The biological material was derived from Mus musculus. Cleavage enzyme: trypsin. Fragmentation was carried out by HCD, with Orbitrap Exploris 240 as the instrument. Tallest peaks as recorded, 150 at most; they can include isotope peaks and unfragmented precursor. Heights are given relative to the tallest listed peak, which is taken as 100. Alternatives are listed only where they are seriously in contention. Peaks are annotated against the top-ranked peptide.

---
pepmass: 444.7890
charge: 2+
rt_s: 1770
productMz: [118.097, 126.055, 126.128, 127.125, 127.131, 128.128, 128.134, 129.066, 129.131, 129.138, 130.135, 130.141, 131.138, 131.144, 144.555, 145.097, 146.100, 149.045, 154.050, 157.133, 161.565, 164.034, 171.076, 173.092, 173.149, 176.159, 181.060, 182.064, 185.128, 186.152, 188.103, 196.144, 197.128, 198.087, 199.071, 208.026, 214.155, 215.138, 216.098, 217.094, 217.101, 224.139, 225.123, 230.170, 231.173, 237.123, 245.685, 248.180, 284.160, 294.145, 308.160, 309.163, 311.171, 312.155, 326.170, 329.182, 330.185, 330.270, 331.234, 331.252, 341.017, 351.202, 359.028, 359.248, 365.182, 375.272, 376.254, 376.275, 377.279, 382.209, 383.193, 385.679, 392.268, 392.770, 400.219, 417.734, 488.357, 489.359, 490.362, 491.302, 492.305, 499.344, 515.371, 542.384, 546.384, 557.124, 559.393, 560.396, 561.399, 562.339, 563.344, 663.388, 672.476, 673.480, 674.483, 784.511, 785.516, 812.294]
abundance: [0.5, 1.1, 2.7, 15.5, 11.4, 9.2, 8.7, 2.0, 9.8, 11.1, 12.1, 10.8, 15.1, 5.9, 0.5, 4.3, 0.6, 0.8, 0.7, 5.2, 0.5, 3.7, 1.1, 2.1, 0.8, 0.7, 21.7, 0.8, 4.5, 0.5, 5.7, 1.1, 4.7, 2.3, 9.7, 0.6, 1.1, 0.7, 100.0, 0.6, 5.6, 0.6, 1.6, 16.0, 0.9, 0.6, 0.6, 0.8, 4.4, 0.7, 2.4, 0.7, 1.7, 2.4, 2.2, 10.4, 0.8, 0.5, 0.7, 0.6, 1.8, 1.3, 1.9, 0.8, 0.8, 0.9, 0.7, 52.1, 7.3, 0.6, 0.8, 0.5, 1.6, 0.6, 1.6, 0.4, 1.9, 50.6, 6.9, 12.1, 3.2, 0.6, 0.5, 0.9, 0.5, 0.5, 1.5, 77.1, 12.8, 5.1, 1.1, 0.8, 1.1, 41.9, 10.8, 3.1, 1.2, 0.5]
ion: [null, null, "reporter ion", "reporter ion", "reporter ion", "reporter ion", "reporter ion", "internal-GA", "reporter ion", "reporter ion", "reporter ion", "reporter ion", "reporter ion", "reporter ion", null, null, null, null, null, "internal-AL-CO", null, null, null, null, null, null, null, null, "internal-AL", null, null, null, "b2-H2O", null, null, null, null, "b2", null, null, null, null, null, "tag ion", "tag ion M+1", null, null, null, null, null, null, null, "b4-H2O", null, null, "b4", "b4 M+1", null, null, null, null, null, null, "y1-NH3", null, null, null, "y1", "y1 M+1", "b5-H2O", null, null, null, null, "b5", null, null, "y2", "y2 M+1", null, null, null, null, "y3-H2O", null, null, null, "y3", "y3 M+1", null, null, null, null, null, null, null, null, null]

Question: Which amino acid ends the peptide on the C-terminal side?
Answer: Lysine (K)

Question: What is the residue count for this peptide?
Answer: Residue count: 7.

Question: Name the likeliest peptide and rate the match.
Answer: TLGGALK(+229.16) (85%)